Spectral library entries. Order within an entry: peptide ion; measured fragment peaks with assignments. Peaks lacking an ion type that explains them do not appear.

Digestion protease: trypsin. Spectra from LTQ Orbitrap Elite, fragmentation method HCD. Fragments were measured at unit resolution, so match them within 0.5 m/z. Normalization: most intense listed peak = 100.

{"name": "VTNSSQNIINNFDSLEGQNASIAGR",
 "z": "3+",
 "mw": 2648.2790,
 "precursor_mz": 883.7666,
 "x": [175.12, 201.02, 232.11, 303.21, 416.36, 503.29, 574.38, 666.96, 688.37, 689.35, 714.33, 767.99, 816.43, 826.54, 844.45, 845.45, 873.54, 874.55, 940.59, 957.49, 1002.53, 1003.55, 1115.70, 1202.71, 1203.71, 1317.72, 1318.78],
 "i": [16, 20, 33, 35, 16, 40, 42, 14, 48, 23, 14, 14, 12, 11, 41, 19, 100, 37, 14, 15, 72, 41, 13, 26, 18, 24, 17],
 "annotation": ["y1", "b2", "y2", "y3", "y4", "y5", "y6", "b12 2+", "y7", "y7 13C", "b7-NH3", "b14 2+", "y8", "b8-H2O", "b8", "b8 13C", "y9", "y9 13C", "b9-NH3", "b9", "y10", "y10 13C", "y11", "y12", "y12 13C", "y13", "y13 13C"]}
Estimated confidence: 0.99

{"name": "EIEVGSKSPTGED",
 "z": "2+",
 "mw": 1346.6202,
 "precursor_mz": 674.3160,
 "x": [133.98, 215.13, 225.10, 243.12, 245.03, 302.08, 354.12, 355.17, 372.17, 373.17, 453.22, 500.30, 518.21, 519.35, 528.12, 597.36, 605.29, 733.32, 812.36, 820.42, 859.35, 877.47, 878.44, 976.46, 977.52, 1105.58, 1106.57],
 "i": [12, 100, 41, 34, 10, 9, 48, 11, 35, 11, 8, 11, 51, 9, 7, 8, 31, 9, 7, 15, 7, 96, 34, 37, 9, 28, 9],
 "annotation": ["y1", "a2", "b2-H2O", "b2", "y2-H2O", "y3-H2O", "b3-H2O", "b3-H2O 13C", "b3", "b3 13C", "b4-H2O", "a5", "y5", "y5 13C", "b5", "b6-H2O", "y6", "y7", "b8-H2O", "y8", "y9-H2O", "y9", "y9 13C", "y10", "y10 13C", "y11", "y11 13C"]}
Estimated confidence: 0.99